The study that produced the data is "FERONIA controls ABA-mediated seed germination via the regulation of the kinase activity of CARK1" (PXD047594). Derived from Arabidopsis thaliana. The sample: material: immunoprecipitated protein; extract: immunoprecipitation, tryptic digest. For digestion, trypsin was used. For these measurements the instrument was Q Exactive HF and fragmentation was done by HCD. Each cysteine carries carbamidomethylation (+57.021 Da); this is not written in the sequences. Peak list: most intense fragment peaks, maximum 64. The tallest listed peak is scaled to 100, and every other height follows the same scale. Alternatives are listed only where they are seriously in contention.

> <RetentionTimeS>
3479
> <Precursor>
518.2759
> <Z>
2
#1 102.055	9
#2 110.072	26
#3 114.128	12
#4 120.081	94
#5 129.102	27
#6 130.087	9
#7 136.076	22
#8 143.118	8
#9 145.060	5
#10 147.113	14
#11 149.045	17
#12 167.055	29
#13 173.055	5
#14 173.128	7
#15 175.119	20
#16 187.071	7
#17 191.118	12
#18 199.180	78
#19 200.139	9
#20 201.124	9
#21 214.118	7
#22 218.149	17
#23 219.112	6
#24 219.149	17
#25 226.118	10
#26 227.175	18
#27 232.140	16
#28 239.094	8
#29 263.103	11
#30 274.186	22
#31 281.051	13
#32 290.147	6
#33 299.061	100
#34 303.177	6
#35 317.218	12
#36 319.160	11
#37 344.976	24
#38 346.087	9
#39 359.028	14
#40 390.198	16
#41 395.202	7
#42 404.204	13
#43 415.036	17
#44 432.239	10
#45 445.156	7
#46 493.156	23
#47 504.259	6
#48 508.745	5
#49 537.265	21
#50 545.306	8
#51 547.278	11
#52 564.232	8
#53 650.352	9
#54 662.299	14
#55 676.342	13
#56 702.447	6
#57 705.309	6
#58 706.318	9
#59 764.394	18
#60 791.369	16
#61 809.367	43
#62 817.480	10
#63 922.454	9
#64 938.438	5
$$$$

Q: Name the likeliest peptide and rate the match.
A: LLFDDDVAK - very likely, 90%

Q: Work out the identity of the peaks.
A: [(120.08, "imm F"), (129.10, "y1-H2O"), (130.09, "y1-NH3"), (147.11, "y1"), (199.18, "a2"), (200.14, "y2-H2O"), (201.12, "y2-NH3"), (218.15, "y2"), (227.18, "b2"), (317.22, "y3"), (346.09, "internal DDD"), (445.16, "internal DDDV"), (493.16, "internal FDDD"), (662.30, "y6"), (809.37, "y7"), (922.45, "y8")]

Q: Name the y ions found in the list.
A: y1, y2, y3, y6, y7 and y8.

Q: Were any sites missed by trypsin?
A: No missed cleavages.

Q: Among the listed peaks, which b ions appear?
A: b2.

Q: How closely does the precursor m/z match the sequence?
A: The m/z calculates to 518.2715, so the error is +8.5 ppm.